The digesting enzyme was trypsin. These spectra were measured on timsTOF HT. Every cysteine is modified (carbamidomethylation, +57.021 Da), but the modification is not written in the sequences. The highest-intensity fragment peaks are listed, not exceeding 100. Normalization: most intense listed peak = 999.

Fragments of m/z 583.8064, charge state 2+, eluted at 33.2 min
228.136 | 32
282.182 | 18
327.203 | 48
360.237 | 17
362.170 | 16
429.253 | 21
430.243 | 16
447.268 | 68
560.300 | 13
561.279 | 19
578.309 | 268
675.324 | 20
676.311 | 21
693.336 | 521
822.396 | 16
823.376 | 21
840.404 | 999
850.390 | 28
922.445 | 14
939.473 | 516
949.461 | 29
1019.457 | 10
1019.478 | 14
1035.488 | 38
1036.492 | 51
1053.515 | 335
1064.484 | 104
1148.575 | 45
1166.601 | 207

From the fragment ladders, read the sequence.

Precursor m/z 583.8064, charge 2+, neutral mass 1165.598 Da.

y ladder, starting at 19.018 for water plus a proton, read from the C-terminus:
y 360.237: +341.219 = an unread stretch
y 447.268: +87.031 = S
y 578.309: +131.041 = M
y 693.336: +115.027 = D
y 840.404: +147.068 = F
y 939.473: +99.069 = V
y 1053.515: +114.042 = N
From the final y ion to the whole peptide (MH+): 113.09 = L/I

Start at 1.007 (a proton) and follow the b series from the N-terminus:
b2 228.136: +227.129 = possibly A + R, or L/I + N, or Q + V (order not shown)
b3 327.203: +99.067 = V

That gives LNVFDMS(341.219 Da); these steps do not settle the rest. Any L could be I.

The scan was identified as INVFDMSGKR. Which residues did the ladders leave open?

341.219 = GKR (calculated 341.218)
Its calculated mass is 1165.591 Da, and the precursor gives 1165.598.

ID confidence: 99%
Peaks accounted for:
y3: 360.24
y4: 447.27
y5: 578.31
y6: 693.34
y7: 840.40
y8: 939.47
y9: 1053.52
b2: 228.14
b3: 327.20
y4-H2O: 429.25
y4-NH3: 430.24
y5-H2O: 560.30
y5-NH3: 561.28
y6-H2O: 675.32
y6-NH3: 676.31
y7-H2O: 822.40
y7-NH3: 823.38
y8-NH3: 922.45
y9-NH3: 1036.49
p: 1166.60
int(VFD): 362.17